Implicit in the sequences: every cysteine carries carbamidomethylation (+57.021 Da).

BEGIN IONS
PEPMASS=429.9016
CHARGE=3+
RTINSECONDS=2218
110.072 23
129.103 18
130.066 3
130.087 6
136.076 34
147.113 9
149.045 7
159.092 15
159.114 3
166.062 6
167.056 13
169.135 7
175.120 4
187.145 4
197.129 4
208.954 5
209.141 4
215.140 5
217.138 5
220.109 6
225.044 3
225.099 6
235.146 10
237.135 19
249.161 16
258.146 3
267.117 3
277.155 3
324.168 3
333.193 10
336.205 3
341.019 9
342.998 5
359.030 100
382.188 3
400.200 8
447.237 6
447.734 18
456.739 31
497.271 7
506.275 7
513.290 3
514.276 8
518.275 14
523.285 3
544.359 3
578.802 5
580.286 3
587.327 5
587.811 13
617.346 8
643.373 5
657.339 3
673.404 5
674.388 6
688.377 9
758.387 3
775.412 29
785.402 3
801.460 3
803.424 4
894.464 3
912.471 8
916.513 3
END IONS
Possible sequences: {"LYVHSAVANWK": "very strong, 99%"}
Elemental formula: C61H90N16O15 | Mass error: +4.5 ppm | Explained intensity: 56% | Cleavages seen: 10 of 10 | From protein: C-Jun-amino-terminal kinase-interacting protein 3 (MAPK8IP3, Q9UPT6) | Location: 980-990 | Species: Homo sapiens
Fragment ions: 110.07 = imm(H); 129.10 = y1-18; 130.09 = y1-17; 136.08 = imm(Y); 147.11 = y1; 159.09 = imm(W); 209.14 = int. VH-28; 225.10 = int. HS; 237.14 = int. VH; 249.16 = a2; 258.15 = int. SAV; 277.16 = b2; 324.17 = int. VHS; 333.19 = y2; 400.20 = int. YVH; 447.24 = y3; 447.73 = y8-18^2; 456.74 = y8^2; 497.27 = y9-18^2; 506.28 = y9^2; 513.29 = b4; 518.28 = y4; 578.80 = y10-18^2; 587.81 = y10^2; 617.35 = y5; 688.38 = y6; 758.39 = y7-17; 775.41 = y7; 894.46 = y8-18; 912.47 = y8

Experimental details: The origin of the sample is Homo sapiens. The experiment used HCD for fragmentation.